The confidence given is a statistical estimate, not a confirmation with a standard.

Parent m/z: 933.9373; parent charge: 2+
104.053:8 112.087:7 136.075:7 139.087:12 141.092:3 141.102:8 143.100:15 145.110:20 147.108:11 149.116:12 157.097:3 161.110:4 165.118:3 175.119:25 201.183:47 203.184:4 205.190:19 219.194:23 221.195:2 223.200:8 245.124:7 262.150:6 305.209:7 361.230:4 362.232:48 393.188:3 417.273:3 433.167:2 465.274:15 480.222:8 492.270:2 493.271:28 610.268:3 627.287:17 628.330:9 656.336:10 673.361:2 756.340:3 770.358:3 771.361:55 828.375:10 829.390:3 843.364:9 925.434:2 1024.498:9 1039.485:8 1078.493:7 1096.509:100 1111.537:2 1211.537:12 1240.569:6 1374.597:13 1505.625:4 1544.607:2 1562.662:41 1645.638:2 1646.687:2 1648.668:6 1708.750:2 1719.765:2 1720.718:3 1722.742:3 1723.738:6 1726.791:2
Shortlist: {"(itraq8)-GMYDGPVSEFSMSR": "99%"}
Modifications: an iTRAQ 8-plex tag on the N-terminus | Molecular formula: C73[13C]7H123N20[15N]O26S2 | Theoretical neutral mass: 1865.8595 Da | Mass error: +0.3 ppm | Backbone bonds with an ion: 13 of 13 | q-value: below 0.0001 | Source protein: Dihydropyrimidinase like 3 (A0A3Q1GHY4) | Protein's organism: Acanthochromis polyacanthus | Neutral mass: 1865.860 Da
Explained peaks: 104.05 [imm M], 112.09 [imm R-17], 136.08 [imm Y], 175.12 [y1], 245.12 [y2-17], 262.15 [y2], 305.21 [intact tag], 362.23 [b1], 393.19 [y3], 433.17 [internal YDGP], 465.27 [a2], 480.22 [y4], 493.27 [b2], 610.27 [y5-17], 627.29 [y5], 656.34 [b3], 756.34 [y6], 771.36 [b4], 828.38 [b5], 843.36 [y7], 925.43 [b6], 1024.50 [b7], 1039.49 [y9], 1078.49 [y10-18], 1096.51 [y10], 1111.54 [b8], 1211.54 [y11], 1240.57 [b9], 1374.60 [y12], 1505.63 [y13]

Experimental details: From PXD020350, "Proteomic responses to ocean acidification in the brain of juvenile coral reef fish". Sample: Acanthochromis polyacanthus. The sample: material: whole brain; time: juvenile, 5 weeks old; extract: protein, tryptic peptides, SCX fractionated; mixed channels: control and elevated CO2 (short-term, long-term, inter-generational) for sensitive and tolerant parental phenotypes. The peptides come from proteins digested with trypsin. The mass spectrometer was Q Exactive HF.